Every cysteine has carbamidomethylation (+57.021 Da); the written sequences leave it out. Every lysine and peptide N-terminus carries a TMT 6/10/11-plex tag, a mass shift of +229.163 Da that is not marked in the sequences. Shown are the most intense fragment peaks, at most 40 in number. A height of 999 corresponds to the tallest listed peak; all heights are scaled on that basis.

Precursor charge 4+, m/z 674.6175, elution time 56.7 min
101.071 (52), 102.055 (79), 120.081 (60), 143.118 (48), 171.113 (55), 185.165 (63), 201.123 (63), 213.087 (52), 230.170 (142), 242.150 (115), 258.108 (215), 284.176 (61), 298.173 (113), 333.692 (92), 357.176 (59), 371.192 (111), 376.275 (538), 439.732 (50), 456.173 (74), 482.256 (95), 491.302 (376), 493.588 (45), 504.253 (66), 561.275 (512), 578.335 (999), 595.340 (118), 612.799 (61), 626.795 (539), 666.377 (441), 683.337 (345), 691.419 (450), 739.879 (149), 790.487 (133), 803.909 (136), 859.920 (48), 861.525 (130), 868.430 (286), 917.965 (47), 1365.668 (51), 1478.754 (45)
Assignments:
m/z 376.28: y1
m/z 491.30: y2
m/z 578.34: y3
m/z 691.42: y4
m/z 790.49: y5
m/z 861.53: y6
m/z 482.26: b2
m/z 595.34: b3
m/z 298.17: b3^2+
m/z 666.38: b4
m/z 333.69: b4^2+
m/z 439.73: b6^2+
m/z 504.25: b7^2+
m/z 561.28: b8^2+
m/z 626.80: b9^2+
m/z 1365.67: b10
m/z 683.34: b10^2+
m/z 1478.75: b11
m/z 739.88: b11^2+
m/z 803.91: b12^2+
m/z 868.43: b13^2+
m/z 917.97: b14^2+
m/z 859.92: b13-NH3^2+
m/z 143.12: VA-CO internal
m/z 171.11: VA internal
m/z 201.12: LS internal
m/z 213.09: PD internal
m/z 242.15: LQ internal
m/z 258.11: QE internal
m/z 357.18: QEV internal
m/z 371.19: LQE internal
m/z 456.17: PDEN internal
m/z 101.07: imm. Q
m/z 102.06: imm. E
m/z 230.17: cleaved tag
Proposed peptides:
  HDLAPDENMLLQEVAVLSDK	0.99
PTMs: only the fixed ones; Formula: C112[13C]8H197N27[15N]2O38S; Theoretical neutral mass: 2694.4304 Da; Matched intensity: 96%; Bonds covered: 17 of 19; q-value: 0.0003; Order not fixed by the main ion series: H1-D2, P5-D6

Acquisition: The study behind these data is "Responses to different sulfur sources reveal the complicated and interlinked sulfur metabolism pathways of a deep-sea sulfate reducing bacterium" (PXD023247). The biological source of the sample is Oceanidesulfovibrio marinus. Conditions of this sample: run type: fraction series; strain: CS1; material: cells. For digestion, trypsin was used. The peptide ions were fragmented by HCD; the mass spectrometer was Q Exactive Plus.